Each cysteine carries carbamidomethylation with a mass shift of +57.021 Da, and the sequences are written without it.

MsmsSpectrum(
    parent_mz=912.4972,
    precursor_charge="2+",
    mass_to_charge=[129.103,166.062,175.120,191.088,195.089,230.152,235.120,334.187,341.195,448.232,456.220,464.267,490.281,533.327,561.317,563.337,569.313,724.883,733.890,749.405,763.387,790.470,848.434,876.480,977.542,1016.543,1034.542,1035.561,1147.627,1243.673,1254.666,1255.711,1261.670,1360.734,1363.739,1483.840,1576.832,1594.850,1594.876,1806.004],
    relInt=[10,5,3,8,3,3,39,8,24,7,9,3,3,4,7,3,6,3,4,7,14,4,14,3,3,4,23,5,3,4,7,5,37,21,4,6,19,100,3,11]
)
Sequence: TKPHVNIGTIGHIDHGK
Match confidence: 0.99
Modifications: none
Molecular formula: C80H130N26O23
Calculated mass: 1822.9802 Da
Cleavages seen: 11 of 16
Protein match: Elongation factor Tu (tuf2, A0ABY3Z539)
Protein's organism: Streptomyces rimosus
Assignments:
129.103 → y1-H2O
195.089 → int GH
230.152 → b2
235.120 → int PH
334.187 → int PHV
341.195 → y3
448.232 → int PHVN
456.220 → y4
464.267 → b4
561.317 → int PHVNI
563.337 → b5
569.313 → y5
733.890 → b14-NH3 2+
749.405 → y14 2+
763.387 → y7
790.470 → b7
876.480 → y8
1016.543 → y10-H2O
1034.542 → y10
1147.627 → y11
1243.673 → y12-H2O
1255.711 → b12
1261.670 → y12
1360.734 → y13
1576.832 → y15-H2O
1594.850 → y15

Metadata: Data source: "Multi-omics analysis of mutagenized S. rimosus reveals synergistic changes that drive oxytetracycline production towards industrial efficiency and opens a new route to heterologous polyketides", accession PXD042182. Sampled organism(s): Streptomyces rimosus subsp. rimosus. Sample conditions: material: cells. The digest was prepared with trypsin. Spectra from Q Exactive HF. These are deconvoluted peaks, so an ion of higher charge, the precursor included, can appear at its 1+ m/z.